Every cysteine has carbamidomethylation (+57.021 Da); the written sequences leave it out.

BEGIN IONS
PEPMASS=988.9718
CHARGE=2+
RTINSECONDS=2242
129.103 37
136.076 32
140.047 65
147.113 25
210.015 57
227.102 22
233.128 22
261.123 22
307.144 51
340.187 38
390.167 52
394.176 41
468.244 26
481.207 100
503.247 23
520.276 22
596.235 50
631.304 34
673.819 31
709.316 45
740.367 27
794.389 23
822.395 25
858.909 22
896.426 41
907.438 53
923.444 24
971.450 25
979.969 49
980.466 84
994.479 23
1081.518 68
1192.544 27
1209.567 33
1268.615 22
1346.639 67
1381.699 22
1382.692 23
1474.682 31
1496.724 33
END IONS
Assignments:
ion	m/z
y1+	147.11
y2+	307.14
y3+	394.18
y4+	481.21
y5+	596.24
y6+	709.32
y7+	822.40
y8+	923.44
y9+	994.48
y10+	1081.52
y11+	1209.57
y12+	1346.64
y12++	673.82
y13+	1474.68
y14++	794.39
y15++	858.91
y16++	907.44
b2+	261.12
b3+	390.17
b4+	503.25
b5+	631.30
b7+	896.43
b11+	1268.62
b12+	1381.70
b13+	1496.72
y1-H2O+	129.10
y11-NH3+	1192.54
b13-NH3++	740.37
a2+	233.13
precursor-H2O++	979.97
precursor-NH3++	980.47
int. PE	227.10
int. PEL	340.19
int. PELQ	468.24
immonium Y	136.08
b12+ 13C	1382.69
Peptide: YPELQHQSATLLDSSCK
Probability correct: 0.75

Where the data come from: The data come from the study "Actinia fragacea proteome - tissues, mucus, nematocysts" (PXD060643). Organism: Actinia fragacea. The sample: extract: SDT buffer protein extract, trypsin digest. Proteolysis: trypsin. How were the spectra acquired? On Q Exactive HF, using HCD.